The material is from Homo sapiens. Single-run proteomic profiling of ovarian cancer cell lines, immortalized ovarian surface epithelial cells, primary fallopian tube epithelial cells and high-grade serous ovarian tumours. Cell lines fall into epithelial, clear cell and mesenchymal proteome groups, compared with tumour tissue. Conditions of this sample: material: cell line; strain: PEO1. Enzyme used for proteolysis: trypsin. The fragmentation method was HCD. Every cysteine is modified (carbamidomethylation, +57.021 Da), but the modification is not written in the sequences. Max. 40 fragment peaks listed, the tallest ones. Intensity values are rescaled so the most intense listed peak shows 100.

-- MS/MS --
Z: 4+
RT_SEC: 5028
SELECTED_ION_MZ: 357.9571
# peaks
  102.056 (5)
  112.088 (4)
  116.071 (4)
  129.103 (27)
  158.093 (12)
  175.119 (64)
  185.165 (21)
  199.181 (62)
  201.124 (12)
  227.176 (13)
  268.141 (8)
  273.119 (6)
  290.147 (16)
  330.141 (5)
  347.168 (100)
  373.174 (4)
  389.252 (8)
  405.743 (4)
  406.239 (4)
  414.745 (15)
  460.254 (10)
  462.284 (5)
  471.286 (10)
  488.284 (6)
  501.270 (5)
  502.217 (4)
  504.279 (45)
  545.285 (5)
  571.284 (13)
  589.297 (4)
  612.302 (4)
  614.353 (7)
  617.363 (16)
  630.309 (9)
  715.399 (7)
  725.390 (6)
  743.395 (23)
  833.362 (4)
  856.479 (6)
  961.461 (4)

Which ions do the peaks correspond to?
175.119 -> y1 +R, 290.147 -> y2 +D, 347.168 -> y3 +G, 460.254 -> y4 +L, 589.297 -> y5 +E, 833.362 -> y7 +ED, 961.461 -> y8 +K, 545.285 -> y9^2 +K, 227.176 -> b2 +LI, 158.093 -> y1-NH3, 273.119 -> y2-NH3, 330.141 -> y3-NH3, 571.284 -> y5-H2O, 199.181 -> a2, 373.174 -> internal KED, 501.270 -> internal KKED, 502.217 -> internal KEDE, 102.056 -> imm(E), 112.088 -> imm(R-NH3)

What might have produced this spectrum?
LILKKEDELGDR - very high, 99%